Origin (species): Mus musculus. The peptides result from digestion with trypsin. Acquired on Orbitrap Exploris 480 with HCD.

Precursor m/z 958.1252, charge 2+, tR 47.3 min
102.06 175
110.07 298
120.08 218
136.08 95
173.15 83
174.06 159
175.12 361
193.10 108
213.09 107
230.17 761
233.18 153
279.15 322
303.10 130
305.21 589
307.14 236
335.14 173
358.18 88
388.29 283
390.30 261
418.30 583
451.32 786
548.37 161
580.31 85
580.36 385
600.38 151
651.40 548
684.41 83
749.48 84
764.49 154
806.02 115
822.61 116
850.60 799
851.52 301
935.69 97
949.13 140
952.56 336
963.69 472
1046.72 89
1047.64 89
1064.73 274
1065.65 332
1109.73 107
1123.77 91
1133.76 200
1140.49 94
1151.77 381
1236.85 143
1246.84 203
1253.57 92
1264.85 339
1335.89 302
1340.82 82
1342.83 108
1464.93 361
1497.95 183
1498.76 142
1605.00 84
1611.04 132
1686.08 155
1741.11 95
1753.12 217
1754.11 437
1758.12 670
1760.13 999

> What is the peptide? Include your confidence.
[TMTpro]-IK[TMTpro]LTSIAEK[TMTpro], high, 99%

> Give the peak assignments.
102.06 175 imm. E
110.07 298 unknown
120.08 218 unknown
136.08 95 unknown
173.15 83 unknown
174.06 159 unknown
175.12 361 unknown
193.10 108 unknown
213.09 107 unknown
230.17 761 unknown
233.18 153 unknown
279.15 322 unknown
303.10 130 unknown
305.21 589 intact tag
307.14 236 unknown
335.14 173 unknown
358.18 88 unknown
388.29 283 unknown
390.30 261 a1
418.30 583 b1
451.32 786 y1
548.37 161 unknown
580.31 85 unknown
580.36 385 y2
600.38 151 unknown
651.40 548 y3
684.41 83 unknown
749.48 84 y8²⁺
764.49 154 y4
806.02 115 unknown
822.61 116 a2
850.60 799 b2
851.52 301 y5
935.69 97 a3
949.13 140 prec-H2O²⁺
952.56 336 y6
963.69 472 b3
1046.72 89 b4-H2O
1047.64 89 y7-H2O
1064.73 274 b4
1065.65 332 y7
1109.73 107 unknown
1123.77 91 a5
1133.76 200 b5-H2O
1140.49 94 unknown
1151.77 381 b5
1236.85 143 a6
1246.84 203 b6-H2O
1253.57 92 unknown
1264.85 339 b6
1335.89 302 b7
1340.82 82 unknown
1342.83 108 unknown
1464.93 361 b8
1497.95 183 y8
1498.76 142 unknown
1605.00 84 unknown
1611.04 132 unknown
1686.08 155 unknown
1741.11 95 unknown
1753.12 217 unknown
1754.11 437 unknown
1758.12 670 unknown
1760.13 999 unknown

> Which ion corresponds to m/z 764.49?
At m/z 764.49: y4, corresponding to the last 4 residues (IAEK), charge 1+.